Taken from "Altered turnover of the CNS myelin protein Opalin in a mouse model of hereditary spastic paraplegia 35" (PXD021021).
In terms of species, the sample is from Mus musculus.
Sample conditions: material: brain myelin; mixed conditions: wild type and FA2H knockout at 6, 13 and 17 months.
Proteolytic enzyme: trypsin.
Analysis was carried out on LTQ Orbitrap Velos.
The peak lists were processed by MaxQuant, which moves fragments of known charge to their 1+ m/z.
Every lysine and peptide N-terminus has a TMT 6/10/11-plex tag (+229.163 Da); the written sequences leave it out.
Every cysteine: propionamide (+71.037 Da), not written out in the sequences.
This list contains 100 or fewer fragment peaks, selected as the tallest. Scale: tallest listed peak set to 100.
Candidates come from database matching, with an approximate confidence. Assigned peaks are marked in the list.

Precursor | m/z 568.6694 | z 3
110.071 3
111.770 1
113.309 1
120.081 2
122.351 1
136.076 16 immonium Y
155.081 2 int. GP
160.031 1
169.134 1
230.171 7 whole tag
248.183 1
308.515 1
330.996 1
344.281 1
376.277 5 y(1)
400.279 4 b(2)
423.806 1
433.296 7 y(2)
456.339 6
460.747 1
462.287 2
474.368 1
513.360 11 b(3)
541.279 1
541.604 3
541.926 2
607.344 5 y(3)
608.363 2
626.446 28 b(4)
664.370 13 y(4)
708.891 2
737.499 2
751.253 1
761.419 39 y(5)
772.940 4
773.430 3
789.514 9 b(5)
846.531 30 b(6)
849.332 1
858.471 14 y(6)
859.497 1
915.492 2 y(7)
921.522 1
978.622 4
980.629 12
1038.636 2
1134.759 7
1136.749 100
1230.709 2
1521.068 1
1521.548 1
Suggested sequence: GILLYGPPGCGK - very high
Theoretical neutral mass: 1702.9846 Da
Share of listed intensity explained: 51%
Protein: Vesicle-fusing ATPase (Nsf, P46460)
Species: Mus musculus
Precursor neutral mass: 1702.986 Da
Residues whose order the peaks leave open: G1-I2